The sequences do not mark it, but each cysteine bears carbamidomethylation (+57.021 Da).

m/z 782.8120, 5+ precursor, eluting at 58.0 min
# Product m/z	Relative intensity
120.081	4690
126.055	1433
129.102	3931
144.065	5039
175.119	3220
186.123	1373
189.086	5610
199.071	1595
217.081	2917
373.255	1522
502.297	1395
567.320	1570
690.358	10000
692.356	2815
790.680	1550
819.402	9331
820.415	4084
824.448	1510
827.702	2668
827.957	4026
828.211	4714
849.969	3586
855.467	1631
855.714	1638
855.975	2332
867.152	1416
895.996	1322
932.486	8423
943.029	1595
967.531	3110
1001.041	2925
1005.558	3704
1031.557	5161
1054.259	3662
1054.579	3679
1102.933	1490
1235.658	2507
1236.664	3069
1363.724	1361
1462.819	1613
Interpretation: DTNGSQFFITTVKTAWLDGKHVVFGKVLEGMEVVR selected as M+1
Posterior probability: 90%
Modifications: none
Monoisotopic mass: 3908.0295 Da
Share of listed intensity explained: 51%
Bonds covered: 13 of 34
From protein: Peptidyl-prolyl cis-trans isomerase B (PPIB, P23284)
Location: 146-180
Residues whose order the peaks leave open: D1-T2, N3-Q6, F7-K13, T14-K20, H21-V22, F24-K26, G30-M31
Marked peaks: 690.358 y6+, 819.402 y7+, 932.486 y8+, 189.086 a2+, 1031.557 y9+, 120.081 imm. F, 849.969 y15++, 175.119 y1+, 217.081 b2+, 1235.658 y22++, 1462.819 y13+, 199.071 b2-H2O+, 373.255 y3+, 1102.933 y29+++, 502.297 y4+, 186.123 int GK, 1363.724 y12+

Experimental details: Source organism: Homo sapiens. The proteins had been digested by trypsin. The peptide ions were fragmented by HCD.